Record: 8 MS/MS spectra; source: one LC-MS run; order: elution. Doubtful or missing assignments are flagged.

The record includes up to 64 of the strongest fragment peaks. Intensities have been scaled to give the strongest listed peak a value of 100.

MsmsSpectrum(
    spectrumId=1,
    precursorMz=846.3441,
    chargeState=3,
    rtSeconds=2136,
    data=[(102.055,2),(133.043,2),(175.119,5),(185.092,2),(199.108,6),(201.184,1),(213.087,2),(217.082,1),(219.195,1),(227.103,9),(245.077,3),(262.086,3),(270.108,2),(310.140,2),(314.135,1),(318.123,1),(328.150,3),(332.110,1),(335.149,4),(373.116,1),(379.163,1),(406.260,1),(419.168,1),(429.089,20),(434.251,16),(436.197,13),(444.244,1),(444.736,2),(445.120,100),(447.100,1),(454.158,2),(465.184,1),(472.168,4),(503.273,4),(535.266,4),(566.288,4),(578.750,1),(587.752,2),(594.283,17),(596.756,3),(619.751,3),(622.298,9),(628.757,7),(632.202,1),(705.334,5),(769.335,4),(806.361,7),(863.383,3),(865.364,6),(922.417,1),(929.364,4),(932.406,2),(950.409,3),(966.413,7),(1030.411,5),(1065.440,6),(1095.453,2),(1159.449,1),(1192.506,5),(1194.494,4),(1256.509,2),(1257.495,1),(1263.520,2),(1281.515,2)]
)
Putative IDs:
1) [+304.2054]-EC[+57.0215]PDGSDESPETC[+57.0215]M[+15.9949]SVTC[+57.0215]R (confidence 0.99)
Modified residues: an iTRAQ 8-plex tag on the N-terminus, carbamidomethylation on C2, carbamidomethylation on C13, oxidation on M14 and carbamidomethylation on C18 | Theoretical neutral mass: 2536.0129 Da | Error: -1.0 ppm | From protein: Low-density lipoprotein receptor (Ldlr, P35952) | Stretches of unproven order: P3-D4
Matched peaks:
immonium E 102.055
immonium C(cam) 133.043
y1+ 175.119
int. PDG 270.108
int. PET-H2O 310.140
int. ESP 314.135
y2-NH3+ 318.123
int. PET 328.150
int. SDE 332.110
y2+ 335.149
int. C[+57.0215]PD 373.116
a1+ 406.260
y3-NH3+ 419.168
b1+ 434.251
y3+ 436.197
y7++ 465.184
int. PDGSD 472.168
y4+ 535.266
a2+ 566.288
b2+ 594.283
y10-CH4SO++ 596.756
y10-H2O++ 619.751
y5+ 622.298
y10++ 628.757
y6-CH4SO+ 705.334
y6+ 769.335
b4+ 806.361
b5+ 863.383
y7-CH4SO+ 865.364
a6+ 922.417
y7+ 929.364
b6-H2O+ 932.406
b6+ 950.409
y8-CH4SO+ 966.413
y8+ 1030.411
b7+ 1065.440
y9-CH4SO+ 1095.453
y9+ 1159.449
y10-CH4SO+ 1192.506
b8+ 1194.494
y10+ 1256.509
y10+ isotope 1257.495
b9-H2O+ 1263.520
b9+ 1281.515

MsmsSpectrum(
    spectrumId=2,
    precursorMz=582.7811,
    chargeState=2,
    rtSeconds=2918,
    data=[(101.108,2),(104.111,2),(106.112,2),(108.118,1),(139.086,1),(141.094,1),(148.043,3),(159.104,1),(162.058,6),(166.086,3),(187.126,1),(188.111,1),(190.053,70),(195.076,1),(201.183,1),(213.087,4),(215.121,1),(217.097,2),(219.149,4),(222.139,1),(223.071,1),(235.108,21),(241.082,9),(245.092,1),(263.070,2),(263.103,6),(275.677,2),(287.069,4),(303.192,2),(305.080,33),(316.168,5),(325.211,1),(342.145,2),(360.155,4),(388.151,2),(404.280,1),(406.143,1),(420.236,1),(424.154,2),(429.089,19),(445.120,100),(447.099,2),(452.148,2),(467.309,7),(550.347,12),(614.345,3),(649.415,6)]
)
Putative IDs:
1) [+42.0106]-M[+15.9949]AVAAM[+15.9949]AGRGR (confidence 0.60)
2) another sequence or form (confidence 0.40)
Matched peaks:
a1+ 162.058
b1+ 190.053
y2-NH3+ 215.121
b3-H2O+ 342.145
b3+ 360.155

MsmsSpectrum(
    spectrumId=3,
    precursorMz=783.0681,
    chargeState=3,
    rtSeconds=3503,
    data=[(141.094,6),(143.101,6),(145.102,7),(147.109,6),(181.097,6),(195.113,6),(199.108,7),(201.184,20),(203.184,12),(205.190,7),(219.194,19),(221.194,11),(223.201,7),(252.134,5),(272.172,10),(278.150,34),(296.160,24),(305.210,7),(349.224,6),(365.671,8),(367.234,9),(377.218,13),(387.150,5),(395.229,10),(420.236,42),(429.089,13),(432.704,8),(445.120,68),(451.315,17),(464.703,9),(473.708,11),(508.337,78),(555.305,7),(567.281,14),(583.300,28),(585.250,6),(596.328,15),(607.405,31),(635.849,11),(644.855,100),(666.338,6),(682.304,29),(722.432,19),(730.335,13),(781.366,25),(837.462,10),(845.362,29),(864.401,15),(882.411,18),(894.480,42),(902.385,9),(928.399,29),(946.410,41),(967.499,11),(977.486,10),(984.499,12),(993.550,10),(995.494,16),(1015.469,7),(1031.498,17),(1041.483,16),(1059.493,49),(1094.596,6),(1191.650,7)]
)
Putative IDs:
1) [+304.2054]-DYM[+15.9949]DTLPPTVGDDVGK[+304.2054] (confidence 0.99)
Modified residues: an iTRAQ 8-plex tag on the N-terminus, oxidation on M3 and an iTRAQ 8-plex tag on K16 | Theoretical neutral mass: 2346.1875 Da | Error: -2.1 ppm | From protein: Cleavage and polyadenylation specificity factor subunit 6 (Cpsf6, A6IGS9) | Stretches of unproven order: none
Matched peaks:
int. PT-H2O 181.097
int. PP 195.113
int. PT 199.108
int. PPT-H2O 278.150
int. PPT 296.160
intact tag 305.210
int. VGDD 387.150
int. PPTV 395.229
b1+ 420.236
y1+ 451.315
y2+ 508.337
a2+ 555.305
int. PPTVGD 567.281
b2+ 583.300
int. PTVGDD 585.250
y9++ 596.328
y3+ 607.405
y10-H2O++ 635.849
y10++ 644.855
b3-CH4SO+ 666.338
y4+ 722.432
b3+ 730.335
b4-CH4SO+ 781.366
y5+ 837.462
b4+ 845.362
b5-CH4SO+ 882.411
y6+ 894.480
b5-H2O+ 928.399
b5+ 946.410
y7+ 993.550
b6-CH4SO+ 995.494
a6+ 1031.498
b6-H2O+ 1041.483
b6+ 1059.493
y8+ 1094.596
y9+ 1191.650

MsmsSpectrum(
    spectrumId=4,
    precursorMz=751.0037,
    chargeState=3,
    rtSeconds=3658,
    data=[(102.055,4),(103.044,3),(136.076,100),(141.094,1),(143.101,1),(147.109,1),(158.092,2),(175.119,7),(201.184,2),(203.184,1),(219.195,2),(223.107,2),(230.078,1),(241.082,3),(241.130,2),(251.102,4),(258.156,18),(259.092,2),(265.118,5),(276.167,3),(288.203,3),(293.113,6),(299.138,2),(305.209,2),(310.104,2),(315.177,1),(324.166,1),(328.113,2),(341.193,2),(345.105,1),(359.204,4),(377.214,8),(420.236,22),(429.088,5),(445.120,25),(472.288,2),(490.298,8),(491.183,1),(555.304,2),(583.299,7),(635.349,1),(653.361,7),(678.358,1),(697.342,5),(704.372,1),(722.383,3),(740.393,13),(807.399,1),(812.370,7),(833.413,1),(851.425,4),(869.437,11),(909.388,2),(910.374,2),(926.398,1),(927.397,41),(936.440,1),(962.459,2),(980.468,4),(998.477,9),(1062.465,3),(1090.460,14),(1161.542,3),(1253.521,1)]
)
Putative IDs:
1) [+304.2054]-DYNDDYYEESYLTTR (confidence 0.99)
Modified residues: an iTRAQ 8-plex tag on the N-terminus | Theoretical neutral mass: 2249.9907 Da | Error: -0.7 ppm | From protein: Emerin (Emd, Q63190) | Stretches of unproven order: none
Matched peaks:
immonium E 102.055
immonium Y 136.076
y1-NH3+ 158.092
y1+ 175.119
int. SY-CO 223.107
int. ND 230.078
int. EE-H2O 241.082
int. SY 251.102
y2-H2O+ 258.156
int. EE 259.092
int. YE-CO 265.118
y2+ 276.167
int. YE 293.113
intact tag 305.209
int. NDD 345.105
y3-H2O+ 359.204
y3+ 377.214
b1+ 420.236
y4-H2O+ 472.288
y4+ 490.298
a2+ 555.304
b2+ 583.299
y5-H2O+ 635.349
y5+ 653.361
b3+ 697.342
y6-H2O+ 722.383
y6+ 740.393
b4+ 812.370
y7-H2O+ 851.425
y7+ 869.437
b5-H2O+ 909.388
b5-NH3+ 910.374
b5+ 927.397
y8-H2O+ 980.468
y8+ 998.477
a6+ 1062.465
b6+ 1090.460
y9+ 1161.542
b7+ 1253.521

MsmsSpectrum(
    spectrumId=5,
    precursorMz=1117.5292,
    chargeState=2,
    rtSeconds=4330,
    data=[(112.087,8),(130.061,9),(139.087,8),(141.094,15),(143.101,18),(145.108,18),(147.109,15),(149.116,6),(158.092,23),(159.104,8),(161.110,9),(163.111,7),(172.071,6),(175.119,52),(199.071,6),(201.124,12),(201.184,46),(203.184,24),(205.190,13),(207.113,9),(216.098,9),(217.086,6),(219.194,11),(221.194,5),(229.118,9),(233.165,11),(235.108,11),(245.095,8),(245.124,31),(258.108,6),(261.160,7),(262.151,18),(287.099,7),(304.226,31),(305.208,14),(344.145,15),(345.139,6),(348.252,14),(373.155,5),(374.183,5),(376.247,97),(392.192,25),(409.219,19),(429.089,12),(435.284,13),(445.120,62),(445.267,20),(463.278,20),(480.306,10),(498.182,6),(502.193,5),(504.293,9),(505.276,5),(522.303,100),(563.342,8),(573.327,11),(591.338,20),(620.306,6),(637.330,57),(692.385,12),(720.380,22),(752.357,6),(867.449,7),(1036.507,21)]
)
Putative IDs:
1) [+304.2054]-ASQEFSEDGNLDDIFSR (confidence 0.99)
Modified residues: an iTRAQ 8-plex tag on the N-terminus | Theoretical neutral mass: 2233.0442 Da | Error: -0.1 ppm | Stretches of unproven order: S6-D8, G9-L11
Matched peaks:
immonium R-NH3 112.087
y1-NH3+ 158.092
int. GN 172.071
y1+ 175.119
int. LD-CO 201.124
int. FS-CO 207.113
int. SQ 216.098
int. LD 229.118
int. IF-CO 233.165
int. FS 235.108
y2-NH3+ 245.124
int. QE 258.108
int. IF 261.160
y2+ 262.151
int. DGN 287.099
intact tag 305.208
int. LDD 344.145
int. SQE 345.139
a1+ 348.252
b1+ 376.247
y3-NH3+ 392.192
y3+ 409.219
a2+ 435.284
b2-H2O+ 445.267
b2+ 463.278
y4-H2O+ 504.293
y4-NH3+ 505.276
y4+ 522.303
a3+ 563.342
b3-H2O+ 573.327
b3+ 591.338
y5-NH3+ 620.306
y5+ 637.330
a4+ 692.385
b4+ 720.380
y6+ 752.357
b5+ 867.449
y9+ 1036.507

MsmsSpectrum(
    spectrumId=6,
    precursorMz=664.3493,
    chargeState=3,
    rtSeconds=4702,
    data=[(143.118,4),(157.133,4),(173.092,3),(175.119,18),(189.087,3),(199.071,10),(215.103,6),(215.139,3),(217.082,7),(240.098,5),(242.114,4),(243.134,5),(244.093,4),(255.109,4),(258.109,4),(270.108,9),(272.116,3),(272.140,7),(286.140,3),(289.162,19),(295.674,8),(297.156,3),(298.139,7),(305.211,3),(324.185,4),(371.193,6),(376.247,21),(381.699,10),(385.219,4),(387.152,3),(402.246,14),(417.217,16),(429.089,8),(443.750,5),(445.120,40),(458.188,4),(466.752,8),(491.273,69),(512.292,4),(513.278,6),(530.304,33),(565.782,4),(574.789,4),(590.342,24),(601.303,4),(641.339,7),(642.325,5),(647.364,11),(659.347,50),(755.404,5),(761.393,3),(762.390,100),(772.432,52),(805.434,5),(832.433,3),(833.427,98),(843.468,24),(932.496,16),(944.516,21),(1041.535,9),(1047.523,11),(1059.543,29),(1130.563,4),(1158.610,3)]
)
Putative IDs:
1) [+304.2054]-ADVGDAVDTALEQLNR (confidence 0.99)
Modified residues: an iTRAQ 8-plex tag on the N-terminus | Theoretical neutral mass: 1990.0274 Da | Error: -0.7 ppm | From protein: Hexosyltransferase (Chpf2, D4ADR5) | Stretches of unproven order: none
Matched peaks:
int. TA 173.092
y1+ 175.119
int. DT-CO 189.087
int. DT-H2O 199.071
int. DV 215.103
int. LE-CO 215.139
int. DT 217.082
int. EQ-H2O 240.098
int. LE 243.134
int. GDA 244.093
int. EQ 258.109
int. DAV 286.140
y2+ 289.162
intact tag 305.211
int. LEQ 371.193
b1+ 376.247
y3-NH3+ 385.219
int. DVGD 387.152
y3+ 402.246
b2+ 491.273
y4-H2O+ 512.292
y4-NH3+ 513.278
y4+ 530.304
b3+ 590.342
y5-H2O+ 641.339
y5-NH3+ 642.325
b4+ 647.364
y5+ 659.347
y6-NH3+ 755.404
b5+ 762.390
y6+ 772.432
a6+ 805.434
b6+ 833.427
y7+ 843.468
b7+ 932.496
y8+ 944.516
y9-H2O+ 1041.535
b8+ 1047.523
y9+ 1059.543
b9-H2O+ 1130.563
y10+ 1158.610

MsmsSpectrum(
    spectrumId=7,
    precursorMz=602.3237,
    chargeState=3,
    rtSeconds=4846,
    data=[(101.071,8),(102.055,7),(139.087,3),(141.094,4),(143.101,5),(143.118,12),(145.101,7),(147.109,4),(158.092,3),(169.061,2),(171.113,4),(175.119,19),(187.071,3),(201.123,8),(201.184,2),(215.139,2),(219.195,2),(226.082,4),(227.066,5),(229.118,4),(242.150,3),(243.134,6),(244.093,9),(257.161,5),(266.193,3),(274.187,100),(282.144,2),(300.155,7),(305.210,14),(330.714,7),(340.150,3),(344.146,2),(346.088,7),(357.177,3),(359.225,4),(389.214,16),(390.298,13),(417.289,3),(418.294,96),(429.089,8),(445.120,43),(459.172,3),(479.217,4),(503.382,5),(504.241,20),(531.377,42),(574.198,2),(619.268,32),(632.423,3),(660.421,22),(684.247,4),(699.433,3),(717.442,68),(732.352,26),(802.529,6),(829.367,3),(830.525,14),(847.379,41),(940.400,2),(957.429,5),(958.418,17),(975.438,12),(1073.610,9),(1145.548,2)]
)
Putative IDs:
1) [+304.2054]-IIEGLQDLDDDVR (confidence 0.99)
Modified residues: an iTRAQ 8-plex tag on the N-terminus | Theoretical neutral mass: 1803.9521 Da | Error: -1.6 ppm | Stretches of unproven order: none
Matched peaks:
immonium Q 101.071
immonium E 102.055
int. GL-CO 143.118
y1-NH3+ 158.092
int. EG-H2O 169.061
int. GL 171.113
y1+ 175.119
int. EG 187.071
int. DL-CO 201.123
int. IE-CO 215.139
int. DL 229.118
int. LQ 242.150
int. IE 243.134
int. QD 244.093
y2-NH3+ 257.161
y2+ 274.187
int. IEG-H2O 282.144
int. IEG 300.155
intact tag 305.210
int. DLD 344.146
int. DDD 346.088
int. LQD 357.177
y3+ 389.214
a1+ 390.298
b1+ 418.294
int. DLDD 459.172
y8-H2O++ 479.217
a2+ 503.382
y4+ 504.241
b2+ 531.377
y5+ 619.268
a3+ 632.423
b3+ 660.421
b4-H2O+ 699.433
b4+ 717.442
y6+ 732.352
a5+ 802.529
y7-H2O+ 829.367
b5+ 830.525
y7+ 847.379
y8-H2O+ 957.429
y8-NH3+ 958.418
y8+ 975.438
b7+ 1073.610
y10+ 1145.548

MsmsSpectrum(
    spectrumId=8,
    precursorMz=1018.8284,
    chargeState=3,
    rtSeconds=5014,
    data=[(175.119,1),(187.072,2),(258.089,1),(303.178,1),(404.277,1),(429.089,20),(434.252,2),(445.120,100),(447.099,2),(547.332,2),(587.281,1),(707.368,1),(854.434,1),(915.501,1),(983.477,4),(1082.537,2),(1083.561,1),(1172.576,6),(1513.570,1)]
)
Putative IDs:
1) [+304.2054]-ELC[+57.0215]FEVGEGESLDLPC[+57.0215]GLEEAIQR (confidence 0.90)
Modified residues: an iTRAQ 8-plex tag on the N-terminus, carbamidomethylation on C3 and carbamidomethylation on C16 | Theoretical neutral mass: 3053.4629 Da | Error: +0.2 ppm | From protein: Peptidyl-prolyl cis-trans isomerase FKBP4 (Fkbp4, Q9QVC8) | Stretches of unproven order: G7-L14, P15-C16, G17-I22
Matched peaks:
y1+ 175.119
y2+ 303.178
b1+ 434.252
b2+ 547.332
b3+ 707.368
b4+ 854.434
y8+ 915.501
b5+ 983.477
b6+ 1082.537
y10+ 1172.576

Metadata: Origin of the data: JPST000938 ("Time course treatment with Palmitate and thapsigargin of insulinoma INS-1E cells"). The sample was taken from Rattus rattus. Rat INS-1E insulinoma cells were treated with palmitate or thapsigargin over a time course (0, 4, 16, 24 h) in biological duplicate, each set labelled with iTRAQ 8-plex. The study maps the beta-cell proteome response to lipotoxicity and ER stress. Sample details: material: INS-1E insulinoma cells; strain: INS-1E. The protein sample was treated with trypsin for digestion. Acquisition details: instrument LTQ Orbitrap Velos, fragmentation HCD.